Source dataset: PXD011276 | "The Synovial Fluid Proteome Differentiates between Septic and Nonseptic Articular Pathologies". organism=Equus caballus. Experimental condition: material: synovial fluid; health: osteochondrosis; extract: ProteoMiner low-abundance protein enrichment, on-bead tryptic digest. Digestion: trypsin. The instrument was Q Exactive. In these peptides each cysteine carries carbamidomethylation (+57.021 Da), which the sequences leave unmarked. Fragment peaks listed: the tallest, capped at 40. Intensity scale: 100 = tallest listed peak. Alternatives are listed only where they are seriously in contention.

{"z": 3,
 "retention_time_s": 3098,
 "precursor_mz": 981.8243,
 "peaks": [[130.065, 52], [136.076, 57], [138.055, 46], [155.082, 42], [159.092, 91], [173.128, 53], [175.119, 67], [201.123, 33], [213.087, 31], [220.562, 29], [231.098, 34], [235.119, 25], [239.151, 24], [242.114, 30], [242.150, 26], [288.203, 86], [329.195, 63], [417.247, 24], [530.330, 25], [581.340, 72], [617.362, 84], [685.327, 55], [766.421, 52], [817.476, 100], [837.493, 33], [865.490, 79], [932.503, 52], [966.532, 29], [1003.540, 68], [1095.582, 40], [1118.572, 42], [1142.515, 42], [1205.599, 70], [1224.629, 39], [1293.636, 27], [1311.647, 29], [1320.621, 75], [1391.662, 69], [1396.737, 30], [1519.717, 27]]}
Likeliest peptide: VRLPDGQVTEESLQADSDADSISLELR (near certain)
Modifications: none
Calculated mass: 2942.4469 Da
Matched intensity: 71%
Cleavages seen: 20 of 26
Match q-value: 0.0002
Order not fixed by the main ion series: V1-D5, G6-Q7, S21-I22
Fragment matches:
y7+: 817.476
y2+: 288.203
y5+: 617.362
b8+: 865.490
y12+: 1320.621
b5+: 581.340
y11+: 1205.599
y13+: 1391.662
y9+: 1003.540
y1+: 175.119
int. VT-CO: 173.128
y8+: 932.503
b7+: 766.421
y10+: 1118.572
b10+: 1095.582
b11+: 1224.629
int. TE: 231.098
int. VT: 201.123
a8+: 837.493
int. PD: 213.087
b9+: 966.532
b12+: 1311.647
y14+: 1519.717
b12-H2O+: 1293.636
int. LQ: 242.150
y4+: 530.330
y3+: 417.247
b2-NH3+: 239.151